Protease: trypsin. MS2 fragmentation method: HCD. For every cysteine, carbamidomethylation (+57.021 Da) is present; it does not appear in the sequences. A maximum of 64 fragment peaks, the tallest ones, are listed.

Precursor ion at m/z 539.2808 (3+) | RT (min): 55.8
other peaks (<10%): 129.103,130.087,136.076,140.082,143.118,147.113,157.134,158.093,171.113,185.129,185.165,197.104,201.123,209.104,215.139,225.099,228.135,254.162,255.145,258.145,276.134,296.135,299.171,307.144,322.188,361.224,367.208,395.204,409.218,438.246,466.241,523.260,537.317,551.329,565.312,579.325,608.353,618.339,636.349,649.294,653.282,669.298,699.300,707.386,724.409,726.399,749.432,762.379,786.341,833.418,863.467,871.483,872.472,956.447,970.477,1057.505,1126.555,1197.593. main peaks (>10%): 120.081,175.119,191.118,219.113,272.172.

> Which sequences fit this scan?
FAGIGISHALFDDPR
Estimated probability: 0.99
Not ruled out: none

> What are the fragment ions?
175.119 is y1 | 272.172 is y2 | 649.294 is y5 | 762.379 is y6 | 833.418 is y7 | 970.477 is y8 | 1057.505 is y9 | 219.113 is b2 | 276.134 is b3 | 158.093 is y1-NH3 | 254.162 is y2-H2O | 255.145 is y2-NH3 | 191.118 is a2 | 143.118 is int. GI-CO | 157.134 is int. AL-CO | 171.113 is int. GI | 185.129 is int. AL | 197.104 is int. SH-CO | 201.123 is int. IS | 209.104 is int. HA | 225.099 is int. SH | 228.135 is int. GIG | 258.145 is int. GIS | 296.135 is int. SHA | 299.171 is int. AGIG | 322.188 is int. HAL | 395.204 is int. GISH | 409.218 is int. ISHA | 120.081 is imm. F

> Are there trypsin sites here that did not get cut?
Zero missed sites.

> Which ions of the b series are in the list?
b2 and b3.